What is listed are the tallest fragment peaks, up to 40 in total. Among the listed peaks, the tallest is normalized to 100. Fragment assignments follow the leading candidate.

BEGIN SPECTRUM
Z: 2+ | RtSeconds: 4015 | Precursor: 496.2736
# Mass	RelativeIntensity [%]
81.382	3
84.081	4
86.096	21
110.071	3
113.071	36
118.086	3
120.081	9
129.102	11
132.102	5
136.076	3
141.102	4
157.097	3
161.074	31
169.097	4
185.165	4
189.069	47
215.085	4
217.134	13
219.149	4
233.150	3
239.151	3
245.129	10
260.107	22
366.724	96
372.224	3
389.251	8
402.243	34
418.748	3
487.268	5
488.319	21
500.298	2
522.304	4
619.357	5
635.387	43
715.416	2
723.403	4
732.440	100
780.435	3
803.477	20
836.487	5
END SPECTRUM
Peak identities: 732.440 [y6], 366.724 [y6(2+)], 189.069 [b2], 635.387 [y5], 402.243 [y7(2+)], 161.074 [a2], 260.107 [b3], 488.319 [y4], 86.096 [immonium L/I], 803.477 [y7], 217.134 [int(PF-CO)], 245.129 [int(PF)], 120.081 [immonium F], 389.251 [y3], 132.102 [y1], 487.268 [parent-H2O(2+)], 141.102 [int(AP-CO)], 169.097 [int(AP)], 372.224 [y3-NH3], 233.150 [y2], 500.298 [int(PFVR)], 715.416 [y6-NH3]
Best candidate: GMAPFVRTL, confident
Molecular formula: C45H74N12O11S
Intensity explained: 83%
Precursor neutral mass: 990.533 Da

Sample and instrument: Sample organism: Homo sapiens. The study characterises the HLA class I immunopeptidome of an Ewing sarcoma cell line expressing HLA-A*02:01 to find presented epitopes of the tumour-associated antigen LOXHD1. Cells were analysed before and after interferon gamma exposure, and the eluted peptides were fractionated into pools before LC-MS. Experimental condition: run type: fraction series; strain: SK-N-MC expressing HLA-A*02:01; material: cells; health: Ewing sarcoma; treatment: interferon gamma; dose: 100 IU/mL; time: 24 h; extract: HLA class I peptides (bb7.2 immunoprecipitation); fraction: 3. Proteolytic digestion was not part of the sample preparation. These are HCD spectra acquired on Orbitrap Fusion.